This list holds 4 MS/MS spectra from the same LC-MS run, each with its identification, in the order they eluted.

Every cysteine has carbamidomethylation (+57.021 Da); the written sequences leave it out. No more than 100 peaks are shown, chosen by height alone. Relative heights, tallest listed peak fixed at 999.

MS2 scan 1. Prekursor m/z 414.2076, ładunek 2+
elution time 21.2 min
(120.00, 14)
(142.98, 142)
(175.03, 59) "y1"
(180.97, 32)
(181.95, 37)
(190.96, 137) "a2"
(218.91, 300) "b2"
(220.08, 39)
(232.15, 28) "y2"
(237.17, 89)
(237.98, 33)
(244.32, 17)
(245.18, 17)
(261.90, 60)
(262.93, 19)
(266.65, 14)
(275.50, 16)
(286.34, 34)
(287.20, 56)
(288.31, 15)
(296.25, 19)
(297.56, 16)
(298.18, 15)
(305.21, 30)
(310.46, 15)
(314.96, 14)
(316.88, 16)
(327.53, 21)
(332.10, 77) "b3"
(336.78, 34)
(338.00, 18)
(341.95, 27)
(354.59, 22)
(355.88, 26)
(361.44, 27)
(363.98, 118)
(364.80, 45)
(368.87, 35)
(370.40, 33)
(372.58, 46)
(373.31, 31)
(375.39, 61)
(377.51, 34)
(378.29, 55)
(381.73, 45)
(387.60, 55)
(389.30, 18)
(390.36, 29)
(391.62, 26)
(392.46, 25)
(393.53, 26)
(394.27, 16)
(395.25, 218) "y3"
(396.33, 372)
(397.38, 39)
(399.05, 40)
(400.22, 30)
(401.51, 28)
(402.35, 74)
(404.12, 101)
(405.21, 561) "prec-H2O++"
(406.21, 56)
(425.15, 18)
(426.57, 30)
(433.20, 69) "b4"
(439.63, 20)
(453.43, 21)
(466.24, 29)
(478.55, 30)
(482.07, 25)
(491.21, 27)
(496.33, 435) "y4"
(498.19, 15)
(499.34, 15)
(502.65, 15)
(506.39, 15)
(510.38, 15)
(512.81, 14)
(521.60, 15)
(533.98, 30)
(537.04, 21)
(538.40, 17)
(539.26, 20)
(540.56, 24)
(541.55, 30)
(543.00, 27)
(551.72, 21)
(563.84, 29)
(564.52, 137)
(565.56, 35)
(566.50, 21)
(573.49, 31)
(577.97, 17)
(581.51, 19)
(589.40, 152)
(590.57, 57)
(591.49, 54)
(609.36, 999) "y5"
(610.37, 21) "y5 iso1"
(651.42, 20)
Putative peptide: SMLTYGR
Confidence: highly likely
Modified residues: none
Molecular formula: C35H58N10O11S
Matched intensity: 46%
Measured neutral mass: 826.401 Da

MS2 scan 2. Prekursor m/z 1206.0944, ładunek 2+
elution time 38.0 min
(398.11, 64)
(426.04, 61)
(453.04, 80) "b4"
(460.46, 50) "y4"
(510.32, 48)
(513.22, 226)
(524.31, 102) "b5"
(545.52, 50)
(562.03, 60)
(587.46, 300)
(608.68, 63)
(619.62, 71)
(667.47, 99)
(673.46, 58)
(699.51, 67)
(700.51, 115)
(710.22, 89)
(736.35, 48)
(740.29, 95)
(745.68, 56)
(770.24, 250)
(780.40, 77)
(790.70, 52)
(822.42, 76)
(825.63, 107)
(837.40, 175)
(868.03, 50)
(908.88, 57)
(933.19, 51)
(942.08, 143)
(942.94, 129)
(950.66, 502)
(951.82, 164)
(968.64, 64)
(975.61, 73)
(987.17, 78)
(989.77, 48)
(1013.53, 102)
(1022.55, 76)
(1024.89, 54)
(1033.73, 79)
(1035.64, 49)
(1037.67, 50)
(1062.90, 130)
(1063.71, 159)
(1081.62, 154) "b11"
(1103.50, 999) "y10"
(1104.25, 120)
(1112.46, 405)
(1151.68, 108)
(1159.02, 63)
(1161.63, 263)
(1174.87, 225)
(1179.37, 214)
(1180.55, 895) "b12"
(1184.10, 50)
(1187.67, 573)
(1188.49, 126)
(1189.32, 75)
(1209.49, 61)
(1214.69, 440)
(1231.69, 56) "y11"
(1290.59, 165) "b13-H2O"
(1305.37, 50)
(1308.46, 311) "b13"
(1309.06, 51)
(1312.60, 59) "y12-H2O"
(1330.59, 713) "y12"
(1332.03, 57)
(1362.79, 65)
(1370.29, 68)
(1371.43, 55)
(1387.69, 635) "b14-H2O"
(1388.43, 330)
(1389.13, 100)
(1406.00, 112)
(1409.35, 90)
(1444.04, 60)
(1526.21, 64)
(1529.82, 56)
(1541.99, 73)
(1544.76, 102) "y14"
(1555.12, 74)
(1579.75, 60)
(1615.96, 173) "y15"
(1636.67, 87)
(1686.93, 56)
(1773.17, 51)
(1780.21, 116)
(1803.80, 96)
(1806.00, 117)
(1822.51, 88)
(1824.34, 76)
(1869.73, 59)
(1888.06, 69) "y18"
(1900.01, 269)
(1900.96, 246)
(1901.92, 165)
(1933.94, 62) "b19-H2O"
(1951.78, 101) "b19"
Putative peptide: HTDVASGQATIVQPCTLGDLGDR
Confidence: almost certain
Modified residues: only the fixed ones
Molecular formula: C99H163N31O37S
Matched intensity: 32%
Measured neutral mass: 2410.174 Da

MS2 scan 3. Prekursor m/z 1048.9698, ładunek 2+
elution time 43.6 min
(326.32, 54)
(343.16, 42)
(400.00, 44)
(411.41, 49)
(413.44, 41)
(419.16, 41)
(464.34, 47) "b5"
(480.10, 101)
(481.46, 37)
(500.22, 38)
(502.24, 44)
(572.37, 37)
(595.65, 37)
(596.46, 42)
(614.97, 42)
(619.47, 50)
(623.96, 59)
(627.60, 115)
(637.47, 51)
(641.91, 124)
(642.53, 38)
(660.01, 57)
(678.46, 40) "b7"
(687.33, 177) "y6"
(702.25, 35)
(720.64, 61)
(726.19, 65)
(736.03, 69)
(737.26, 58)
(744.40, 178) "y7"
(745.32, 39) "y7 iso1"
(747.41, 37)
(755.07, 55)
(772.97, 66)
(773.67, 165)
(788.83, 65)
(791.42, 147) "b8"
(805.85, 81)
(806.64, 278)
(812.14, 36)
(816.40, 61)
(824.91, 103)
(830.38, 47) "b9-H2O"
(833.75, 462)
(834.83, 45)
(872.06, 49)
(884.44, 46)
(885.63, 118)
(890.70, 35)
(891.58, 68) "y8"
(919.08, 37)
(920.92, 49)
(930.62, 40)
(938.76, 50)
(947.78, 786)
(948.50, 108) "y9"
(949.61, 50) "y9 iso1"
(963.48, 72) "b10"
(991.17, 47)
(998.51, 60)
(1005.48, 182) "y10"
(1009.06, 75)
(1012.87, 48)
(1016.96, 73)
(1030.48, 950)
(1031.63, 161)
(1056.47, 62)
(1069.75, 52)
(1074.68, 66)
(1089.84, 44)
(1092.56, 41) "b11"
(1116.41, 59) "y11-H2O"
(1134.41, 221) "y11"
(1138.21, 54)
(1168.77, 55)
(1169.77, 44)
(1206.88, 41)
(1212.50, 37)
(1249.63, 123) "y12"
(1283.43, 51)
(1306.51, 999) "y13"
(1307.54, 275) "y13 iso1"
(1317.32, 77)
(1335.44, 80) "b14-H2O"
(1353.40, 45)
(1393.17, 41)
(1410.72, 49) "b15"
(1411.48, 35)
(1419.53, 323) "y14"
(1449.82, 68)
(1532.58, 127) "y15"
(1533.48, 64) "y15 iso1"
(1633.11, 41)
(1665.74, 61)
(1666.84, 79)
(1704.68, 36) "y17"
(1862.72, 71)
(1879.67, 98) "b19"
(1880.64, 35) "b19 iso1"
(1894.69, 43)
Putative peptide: YGGDATLIGDEGGFGPPCDAK
Confidence: almost certain
Modified residues: only the fixed ones
Molecular formula: C90H133N23O33S
Matched intensity: 36%
Measured neutral mass: 2095.925 Da

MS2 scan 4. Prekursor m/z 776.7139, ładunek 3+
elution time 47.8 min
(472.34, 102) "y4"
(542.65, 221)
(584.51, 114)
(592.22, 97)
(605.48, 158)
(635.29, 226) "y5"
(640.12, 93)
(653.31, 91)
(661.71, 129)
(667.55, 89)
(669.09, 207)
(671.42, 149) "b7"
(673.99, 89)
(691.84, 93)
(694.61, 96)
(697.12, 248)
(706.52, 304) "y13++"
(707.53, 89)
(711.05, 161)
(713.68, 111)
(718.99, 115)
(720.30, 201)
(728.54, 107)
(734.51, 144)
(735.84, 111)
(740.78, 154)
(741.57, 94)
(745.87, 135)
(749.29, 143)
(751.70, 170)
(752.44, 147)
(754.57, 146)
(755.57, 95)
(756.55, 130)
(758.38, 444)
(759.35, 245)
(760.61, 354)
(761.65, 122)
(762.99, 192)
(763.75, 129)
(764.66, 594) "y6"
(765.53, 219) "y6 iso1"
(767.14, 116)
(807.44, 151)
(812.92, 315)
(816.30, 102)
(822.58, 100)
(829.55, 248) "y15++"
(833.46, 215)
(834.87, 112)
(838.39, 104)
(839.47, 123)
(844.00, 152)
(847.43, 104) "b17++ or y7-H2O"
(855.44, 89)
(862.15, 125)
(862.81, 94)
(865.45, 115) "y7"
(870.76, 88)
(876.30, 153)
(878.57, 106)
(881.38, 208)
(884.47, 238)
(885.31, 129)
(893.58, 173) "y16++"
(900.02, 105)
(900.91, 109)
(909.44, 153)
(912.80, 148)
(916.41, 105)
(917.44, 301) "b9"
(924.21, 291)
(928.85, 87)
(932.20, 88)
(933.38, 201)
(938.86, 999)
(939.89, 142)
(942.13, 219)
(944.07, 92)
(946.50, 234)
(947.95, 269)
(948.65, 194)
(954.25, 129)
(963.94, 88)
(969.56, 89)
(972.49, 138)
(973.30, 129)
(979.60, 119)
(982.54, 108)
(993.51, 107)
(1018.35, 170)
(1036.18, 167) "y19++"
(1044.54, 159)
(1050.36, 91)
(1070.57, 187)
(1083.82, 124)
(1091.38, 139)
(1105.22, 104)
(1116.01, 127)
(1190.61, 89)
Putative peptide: VASDAVQVFGGNGFNTEYPVEK
Confidence: highly likely
Modified residues: none
Molecular formula: C104H154N26O35
Matched intensity: 16%
Measured neutral mass: 2327.120 Da

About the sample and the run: Cells harvested by centrifugation; 100 µg total protein digested per sample; peptides separated into eight fractions, each analysed by LC-MS/MS on LTQ Orbitrap Elite. The sample: organism: Thraustochytrium sp; strain: ATCC 26185; material: cells; treatment: NaCl 0 g/L. Peptides were generated by digestion with trypsin. Which fragmentation method? CID. MS2 resolution: low (0.5 m/z tolerance).